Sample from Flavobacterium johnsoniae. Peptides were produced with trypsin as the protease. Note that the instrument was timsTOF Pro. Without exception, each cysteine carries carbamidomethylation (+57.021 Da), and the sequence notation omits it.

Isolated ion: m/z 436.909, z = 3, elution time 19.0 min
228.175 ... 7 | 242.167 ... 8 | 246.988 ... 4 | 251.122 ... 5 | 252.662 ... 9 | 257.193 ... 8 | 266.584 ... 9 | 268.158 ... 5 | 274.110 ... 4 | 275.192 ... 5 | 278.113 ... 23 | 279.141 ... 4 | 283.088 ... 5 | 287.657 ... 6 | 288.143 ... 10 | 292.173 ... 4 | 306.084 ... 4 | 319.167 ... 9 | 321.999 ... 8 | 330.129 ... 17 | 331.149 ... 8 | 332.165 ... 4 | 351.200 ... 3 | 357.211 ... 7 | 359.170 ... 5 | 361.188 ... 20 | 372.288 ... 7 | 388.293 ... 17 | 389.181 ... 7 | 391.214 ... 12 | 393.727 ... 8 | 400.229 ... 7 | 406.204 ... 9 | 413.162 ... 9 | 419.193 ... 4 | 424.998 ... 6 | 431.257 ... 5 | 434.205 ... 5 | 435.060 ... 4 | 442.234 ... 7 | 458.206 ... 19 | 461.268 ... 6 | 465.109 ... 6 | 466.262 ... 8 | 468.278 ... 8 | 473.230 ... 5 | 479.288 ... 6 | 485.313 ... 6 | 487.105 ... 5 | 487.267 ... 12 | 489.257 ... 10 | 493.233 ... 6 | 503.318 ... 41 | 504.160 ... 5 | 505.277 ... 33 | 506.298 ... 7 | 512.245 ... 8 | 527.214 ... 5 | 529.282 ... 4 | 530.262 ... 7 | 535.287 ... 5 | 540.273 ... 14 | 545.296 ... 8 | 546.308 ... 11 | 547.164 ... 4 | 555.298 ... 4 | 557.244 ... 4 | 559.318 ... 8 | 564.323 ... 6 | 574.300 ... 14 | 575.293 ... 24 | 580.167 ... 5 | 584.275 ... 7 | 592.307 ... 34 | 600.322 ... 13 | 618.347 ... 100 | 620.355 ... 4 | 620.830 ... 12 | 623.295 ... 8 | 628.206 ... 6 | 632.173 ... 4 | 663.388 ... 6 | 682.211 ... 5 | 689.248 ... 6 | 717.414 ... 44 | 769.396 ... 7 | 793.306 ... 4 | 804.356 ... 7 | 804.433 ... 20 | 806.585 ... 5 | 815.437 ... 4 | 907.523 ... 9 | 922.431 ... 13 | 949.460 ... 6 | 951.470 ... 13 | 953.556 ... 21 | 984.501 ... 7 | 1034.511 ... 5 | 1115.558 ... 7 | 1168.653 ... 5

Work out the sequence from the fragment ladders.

Given a precursor m/z of 436.909 and a charge of 3+, the neutral mass equals 1307.705 Da.

With water plus a proton (19.018) as the starting point, the y ladder from the C-terminus reads:
y ion 388.293: +369.275 = a gap, not read here
y ion 503.318: +115.025 = D
y ion 618.347: +115.029 = D
y ion 717.414: +99.067 = V
y ion 804.433: +87.019 = S
From the last y ion to the intact peptide (MH+): 504.28 = a gap, not read here

From a start of one proton (1.007), the b ions read from the N-terminal end:
b ion 406.204: +405.197 = a gap, not read here
b ion 505.277: +99.073 = V
b ion 592.307: +87.030 = S
b ion 1034.511: +442.204 = a gap, not read here
(MH+ - H2O) less the final b ion: 256.19 = a gap consistent with K + K

Across the two ladders, b 1034.511 to the complement of y 388.293: 113.08 = L/I

These singly charged ions give only part of the sequence: <gap 405.197>VSVDDL<gap 256.19>. L = Leu or Ile.

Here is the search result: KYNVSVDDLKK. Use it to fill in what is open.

KYN accounts for the 405.197 gap (calc. 405.201).
KK accounts for the 256.19 gap (calc. 256.190).
The whole peptide comes to 1307.709 Da, against 1307.705 measured.

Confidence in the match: confident
What each peak is:
mz,ion
287.657,b5-H2O^2+
288.143,b5-NH3^2+
330.129,int VDD
357.211,int DLK
388.293,y3
389.181,b3-NH3
393.727,y7-H2O^2+
406.204,b3
485.313,y4-H2O
487.267,b4-H2O
503.318,y4
505.277,b4
574.300,b5-H2O
592.307,b5
618.347,y5
717.414,y6
804.433,y7
1034.511,b9